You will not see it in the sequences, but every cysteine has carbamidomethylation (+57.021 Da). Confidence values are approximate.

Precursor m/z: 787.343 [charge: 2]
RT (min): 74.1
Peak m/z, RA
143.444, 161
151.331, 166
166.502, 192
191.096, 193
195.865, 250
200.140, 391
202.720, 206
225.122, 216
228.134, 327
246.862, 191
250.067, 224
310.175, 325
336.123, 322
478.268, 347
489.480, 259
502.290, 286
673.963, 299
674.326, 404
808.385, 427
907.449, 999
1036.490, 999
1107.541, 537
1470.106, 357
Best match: STM(ox)MAEVTDNPAYK
P(correct): 75%
Close rivals: STMM(ox)AEVTDNPAYK (15%)
Observed mass: 1572.671 Da
Identified fragments, assuming the first: 310.175 (y2), 336.123 (b3), 478.268 (y4), 808.385 (y7), 907.449 (y8), 1036.490 (y9), 1107.541 (y10)

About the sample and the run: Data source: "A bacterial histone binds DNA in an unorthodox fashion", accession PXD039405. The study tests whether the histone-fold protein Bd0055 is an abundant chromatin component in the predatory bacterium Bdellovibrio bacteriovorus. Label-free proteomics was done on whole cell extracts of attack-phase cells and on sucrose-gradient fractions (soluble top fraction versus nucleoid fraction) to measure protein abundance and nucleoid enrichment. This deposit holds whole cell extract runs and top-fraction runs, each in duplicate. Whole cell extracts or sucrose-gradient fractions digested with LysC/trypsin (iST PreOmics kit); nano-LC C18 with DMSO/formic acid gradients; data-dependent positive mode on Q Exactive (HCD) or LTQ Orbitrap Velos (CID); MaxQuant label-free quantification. Conditions of this sample: organism: Bdellovibrio bacteriovorus; material: cells; extract: whole cell extract; method: Q Exactive, HCD, 120 min gradient. The protease here was trypsin. Fragmentation technique: HCD.